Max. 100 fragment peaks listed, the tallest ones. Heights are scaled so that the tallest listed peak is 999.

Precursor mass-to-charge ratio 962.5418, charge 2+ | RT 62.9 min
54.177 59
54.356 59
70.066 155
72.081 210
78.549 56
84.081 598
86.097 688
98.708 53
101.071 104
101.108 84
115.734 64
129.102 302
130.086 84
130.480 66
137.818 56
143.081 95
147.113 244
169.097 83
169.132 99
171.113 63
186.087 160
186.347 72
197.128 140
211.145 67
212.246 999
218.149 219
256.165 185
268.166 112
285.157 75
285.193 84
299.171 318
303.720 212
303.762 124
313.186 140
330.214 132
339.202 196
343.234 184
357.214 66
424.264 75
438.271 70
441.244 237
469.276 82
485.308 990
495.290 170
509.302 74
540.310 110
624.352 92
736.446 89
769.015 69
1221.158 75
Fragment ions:
485.308: y5
86.097: imm(L/I)
84.081: imm(K-17)
299.171: internal LGQ
129.102: y1-18
147.113: y1
441.244: b5
218.149: y2
72.081: imm(V)
339.202: internal PAVA
256.165: b3
70.066: imm(P)
313.186: b4
268.166: internal PAV
540.310: b6
101.071: imm(Q)
143.081: b2
101.108: imm(K)
285.193: a4
130.086: y1-17
285.157: internal GQV
Plausible peptides: {"AALGQVTLAVGTIEDPAVAK": "fairly confident"}
Modified residues: none; Formula: C85H146N22O28; Calculated mass: 1923.0677 Da; Mass error: +0.7 ppm; Bond coverage: 8 of 19; Protein match: IMP dehydrogenase/GMP reductase (GuaB) (R53137_KAKDMLNK_00532, A0ABM9MRT8); Organism: Fructobacillus tropaeoli; Precursor neutral mass: 1923.069 Da

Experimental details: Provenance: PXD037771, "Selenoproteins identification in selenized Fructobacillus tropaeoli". Organism: Fructobacillus tropaeoli. The sample: strain: CRL 2034; material: cell-free extract; medium: MRSf; time: 24 h growth; extract: size-exclusion chromatography selenium peak fraction, trypsin digest. The protein sample was treated with trypsin for digestion. The spectra come from Q Exactive HF, and fragmentation was by HCD.